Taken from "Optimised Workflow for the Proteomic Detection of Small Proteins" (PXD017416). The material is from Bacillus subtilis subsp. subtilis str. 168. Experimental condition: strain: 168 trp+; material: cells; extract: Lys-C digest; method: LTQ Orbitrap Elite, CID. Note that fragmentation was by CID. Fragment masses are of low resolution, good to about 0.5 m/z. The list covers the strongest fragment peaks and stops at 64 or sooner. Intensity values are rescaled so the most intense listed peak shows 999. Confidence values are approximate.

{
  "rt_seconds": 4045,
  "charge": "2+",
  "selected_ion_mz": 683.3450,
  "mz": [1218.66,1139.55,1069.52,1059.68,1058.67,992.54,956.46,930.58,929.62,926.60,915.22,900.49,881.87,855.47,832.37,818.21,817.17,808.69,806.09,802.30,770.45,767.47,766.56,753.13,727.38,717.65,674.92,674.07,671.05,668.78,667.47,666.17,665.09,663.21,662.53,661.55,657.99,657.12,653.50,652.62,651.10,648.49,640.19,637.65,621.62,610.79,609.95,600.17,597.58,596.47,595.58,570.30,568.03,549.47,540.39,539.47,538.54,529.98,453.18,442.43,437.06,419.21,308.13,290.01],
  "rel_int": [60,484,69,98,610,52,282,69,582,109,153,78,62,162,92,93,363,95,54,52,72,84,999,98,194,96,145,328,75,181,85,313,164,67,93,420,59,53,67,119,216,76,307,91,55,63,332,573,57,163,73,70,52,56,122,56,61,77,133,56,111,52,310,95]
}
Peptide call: LIGGVRAVYEC(+57.02)E - 99%
Mods: carbamidomethylation on C11
Elemental formula: C59H96N16O19S
Theoretical neutral mass: 1364.6758 Da
Precursor mass error: -0.3 ppm
Matched intensity: 50%
Protein match: UPF0340 protein YwlG (ywlG, P39157)
Precursor neutral mass: 1364.675 Da
Order taken from the database: G3-V5
Marked peaks:
766.56 → b8
1058.67 → b10
929.62 → b9
600.17 → y4
1139.55 → y10
609.95 → b11 2+
674.07 → prec-H2O 2+
308.13 → y2
596.47 → b6
437.06 → y3
926.60 → y7
1059.68 → b10 13C
667.47 → b7
767.47 → b8 13C
770.45 → y6
570.30 → y10 2+
930.58 → b9 13C
1218.66 → b11
597.58 → b6 13C
419.21 → y3-H2O